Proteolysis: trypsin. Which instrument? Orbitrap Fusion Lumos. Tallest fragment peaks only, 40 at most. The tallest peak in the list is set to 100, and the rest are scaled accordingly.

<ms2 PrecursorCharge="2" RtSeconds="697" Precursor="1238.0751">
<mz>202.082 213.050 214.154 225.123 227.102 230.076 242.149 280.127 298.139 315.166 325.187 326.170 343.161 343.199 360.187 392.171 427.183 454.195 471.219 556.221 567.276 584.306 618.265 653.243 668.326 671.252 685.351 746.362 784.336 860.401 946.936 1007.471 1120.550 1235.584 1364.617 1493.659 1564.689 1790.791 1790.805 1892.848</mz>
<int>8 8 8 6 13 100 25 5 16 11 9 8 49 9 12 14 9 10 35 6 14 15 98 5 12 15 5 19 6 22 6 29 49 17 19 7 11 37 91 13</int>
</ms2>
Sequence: DNIQLTPEAEEDIFNKPEC[Carbamidomethyl]GR
Estimated confidence: almost certain, 99%
Not ruled out: n/a
Calculated monoisotopic mass: 2474.1384 Da
Bond coverage: 15 of 20
Precursor neutral mass: 2474.136 Da
Stretches of unproven order: D1-N2, P7-E8, P17-E18, C19-R21
Interpreted peaks: y3 at 392.17, y5 at 618.27, y6 at 746.36, y7 at 860.40, y8 at 1007.47, y9 at 1120.55, y10 at 1235.58, y11 at 1364.62, y12 at 1493.66, y13 at 1564.69, y15 at 1790.81, b2 at 230.08, b3 at 343.16, b4 at 471.22, b5 at 584.31, b6 at 685.35, b2-NH3 at 213.05, b4-NH3 at 454.20, b5-NH3 at 567.28, b6-NH3 at 668.33, a2 at 202.08, a3 at 315.17, internal IQ-CO at 214.15, internal PE at 227.10, internal IQ at 242.15, internal PEA-H2O at 280.13, internal PEA at 298.14, internal QLT-H2O at 325.19, internal QLT at 343.20, internal PEAE at 427.18, internal PEAEE at 556.22, internal PEAEED at 671.25